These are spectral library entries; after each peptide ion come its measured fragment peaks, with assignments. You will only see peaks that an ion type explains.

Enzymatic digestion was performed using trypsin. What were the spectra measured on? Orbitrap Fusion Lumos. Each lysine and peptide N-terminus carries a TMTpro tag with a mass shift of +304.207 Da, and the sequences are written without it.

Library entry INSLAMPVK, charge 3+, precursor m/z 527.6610
(305.214,10.0%) (cleaved tag)
(324.223,33.9%) (y3²⁺)
(390.303,8.8%) (a1)
(418.299,21.8%) (b1)
(451.320,86.8%) (y1)
(532.341,23.6%) (b2)
(550.387,41.1%) (y2)
(591.379,6.4%) (a3)
(601.362,24.8%) (b3-H2O)
(619.373,96.1%) (b3)
(647.440,100.0%) (y3)
(704.461,11.2%) (a4)
(714.444,8.6%) (b4-H2O)
(732.457,47.5%) (b4)
(775.500,5.8%) (a5)
(778.481,7.1%) (y4)
(786.468,2.0%) (b5-NH3)
(803.494,75.9%) (b5)
(849.521,2.4%) (y5)
(906.545,1.8%) (a6)
(934.535,6.6%) (b6)
Probability correct: 99%

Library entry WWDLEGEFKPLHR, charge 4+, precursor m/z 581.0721
(159.091,19.1%) (immonium W)
(175.119,11.1%) (y1)
(243.133,3.2%) (LE internal)
(261.661,3.9%) (y4²⁺)
(302.112,7.6%) (WD internal)
(305.214,20.2%) (cleaved tag)
(312.178,4.7%) (y2)
(316.112,2.1%) (EGE internal)
(425.261,4.9%) (y3)
(463.298,15.3%) (a1)
(477.811,10.2%) (y5²⁺)
(491.293,48.1%) (b1)
(505.286,5.7%) (y4-NH3)
(522.313,38.7%) (y4)
(551.345,16.0%) (y6²⁺)
(615.868,9.4%) (y7²⁺)
(635.867,4.9%) (y8-NH3²⁺)
(644.377,75.3%) (y8²⁺)
(677.371,10.2%) (b2)
(699.892,8.8%) (y9-H2O²⁺)
(700.391,11.7%) (y9-NH3²⁺)
(708.898,41.9%) (y9²⁺)
(765.440,13.1%) (y10²⁺)
(792.398,100.0%) (b3)
(814.445,1.8%) (y11-NH3²⁺)
(822.953,7.5%) (y11²⁺)
(905.482,12.1%) (b4)
(1034.522,1.7%) (b5)
Probability correct: 99%

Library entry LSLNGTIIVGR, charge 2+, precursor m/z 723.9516
(175.119,66.9%) (y1)
(232.141,13.7%) (y2)
(305.214,60.8%) (cleaved tag)
(390.303,26.3%) (a1)
(418.298,97.1%) (b1)
(505.332,19.8%) (b2)
(557.376,12.8%) (y5)
(714.951,21.4%) (precursor-H2O²⁺)
(715.446,42.2%) (y7)
(732.457,19.3%) (b4)
(812.459,18.5%) (y8-NH3)
(829.486,34.8%) (y8)
(872.515,24.1%) (b6-H2O)
(890.528,47.3%) (b6)
(942.573,32.7%) (y9)
(985.595,18.4%) (b7-H2O)
(1003.611,37.8%) (b7)
(1029.604,100.0%) (y10)
(1116.694,22.5%) (b8)
Probability correct: 99%

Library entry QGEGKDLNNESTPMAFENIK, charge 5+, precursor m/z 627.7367
(120.080,12.9%) (immonium F)
(201.105,8.4%) (PM-CO internal)
(229.100,11.2%) (PM internal)
(244.092,3.8%) (NE internal)
(300.136,18.9%) (PMA internal)
(305.214,7.4%) (cleaved tag)
(433.271,13.2%) (b1)
(451.318,100.0%) (y1)
(490.294,8.9%) (b2)
(554.832,13.0%) (b5²⁺)
(564.400,14.6%) (y2)
(612.345,47.6%) (b6²⁺)
(619.333,10.8%) (b3)
(668.887,19.1%) (b7²⁺)
(678.445,16.7%) (y3)
(725.909,22.3%) (b8²⁺)
(782.929,6.9%) (b9²⁺)
(790.465,3.9%) (y4-NH3)
(807.485,14.0%) (y4)
(847.452,6.8%) (b10²⁺)
(881.965,5.6%) (b11-H2O²⁺)
(882.454,4.1%) (y18³⁺)
(932.486,9.8%) (b12-H2O²⁺)
(937.521,3.1%) (y5-NH3)
(941.490,7.5%) (b12²⁺)
(954.561,8.3%) (y5)
(955.558,9.3%) (y5 13C)
(1025.592,7.3%) (y6)
Probability correct: 99%

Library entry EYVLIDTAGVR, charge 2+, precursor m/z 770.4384
(175.118,15.4%) (y1)
(257.160,4.7%) (y2-NH3)
(305.213,3.7%) (cleaved tag)
(314.181,8.1%) (y3-NH3)
(331.208,5.6%) (y3)
(402.244,5.4%) (y4)
(406.260,8.6%) (a1)
(434.254,18.0%) (b1)
(503.293,100.0%) (y5)
(597.319,17.9%) (b2)
(618.318,7.7%) (y6)
(668.394,3.8%) (a3)
(696.385,26.5%) (b3)
(731.405,5.2%) (y7)
(761.429,6.7%) (precursor-H2O²⁺)
(809.471,27.7%) (b4)
(844.488,16.7%) (y8)
(922.556,7.3%) (b5)
(943.551,11.2%) (y9)
(1037.585,20.5%) (b6)
(1106.620,26.8%) (y10)
(1266.692,5.0%) (b9)
Probability correct: 99%

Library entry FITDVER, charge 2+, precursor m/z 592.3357
(175.118,46.0%) (y1)
(229.118,3.0%) (VE internal)
(287.134,8.2%) (y2-NH3)
(304.161,5.1%) (y2)
(305.213,5.4%) (cleaved tag)
(316.150,2.7%) (TDV internal)
(330.165,2.2%) (ITD internal)
(386.202,4.5%) (y3-NH3)
(403.229,100.0%) (y3)
(424.287,6.2%) (a1)
(445.191,2.4%) (TDVE internal)
(452.283,21.7%) (b1)
(501.230,3.7%) (y4-NH3)
(518.255,6.2%) (y4)
(537.372,2.3%) (a2)
(565.366,15.7%) (b2)
(583.329,3.5%) (precursor-H2O²⁺)
(602.279,3.4%) (y5-NH3)
(619.304,7.1%) (y5)
(648.405,2.0%) (b3-H2O)
(666.412,5.7%) (b3)
(732.386,9.7%) (y6)
(763.433,2.0%) (b4-H2O)
(781.440,77.8%) (b4)
(852.515,2.5%) (a5)
(880.510,12.7%) (b5)
(1009.547,13.5%) (b6)
Probability correct: 99%